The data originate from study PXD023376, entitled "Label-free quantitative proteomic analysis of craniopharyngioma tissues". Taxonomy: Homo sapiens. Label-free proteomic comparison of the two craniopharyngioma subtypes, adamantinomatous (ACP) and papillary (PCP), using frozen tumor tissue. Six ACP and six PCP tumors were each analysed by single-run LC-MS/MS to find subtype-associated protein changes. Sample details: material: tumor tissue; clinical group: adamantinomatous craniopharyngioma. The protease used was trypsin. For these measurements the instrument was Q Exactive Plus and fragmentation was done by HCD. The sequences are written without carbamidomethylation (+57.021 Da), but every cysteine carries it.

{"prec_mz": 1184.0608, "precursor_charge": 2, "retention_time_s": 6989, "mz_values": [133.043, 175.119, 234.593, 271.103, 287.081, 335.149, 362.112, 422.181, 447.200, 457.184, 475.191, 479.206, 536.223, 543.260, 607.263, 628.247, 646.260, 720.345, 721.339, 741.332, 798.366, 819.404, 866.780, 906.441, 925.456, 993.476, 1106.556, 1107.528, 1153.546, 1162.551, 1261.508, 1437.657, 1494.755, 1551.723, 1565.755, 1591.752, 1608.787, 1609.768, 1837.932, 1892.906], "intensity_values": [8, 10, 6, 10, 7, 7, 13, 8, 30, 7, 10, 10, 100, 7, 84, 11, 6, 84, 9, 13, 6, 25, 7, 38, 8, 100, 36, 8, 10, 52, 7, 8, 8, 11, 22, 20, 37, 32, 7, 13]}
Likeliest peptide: GSCGIGGGIGGGSSR[Deamidated]ISSVLAGGSCR - very likely, 90%
Elemental formula: C92H159N33O36S2
Matched intensity: 77%
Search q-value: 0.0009
Peak assignments:
133.04 Imm-C(cam)
175.12 y1
287.08 b3-H2O
335.15 y2
362.11 b4
422.18 y3
447.20 a5
457.18 b5-H2O
475.19 b5
479.21 y4
536.22 y5
607.26 y6
628.25 b8-H2O
646.26 b8
720.35 y7
741.33 b9-H2O
798.37 b10-H2O
819.40 y8
906.44 y9
993.48 y10
1106.56 y11
1494.76 y15
1591.75 y17-NH3
1608.79 y17
1892.91 y21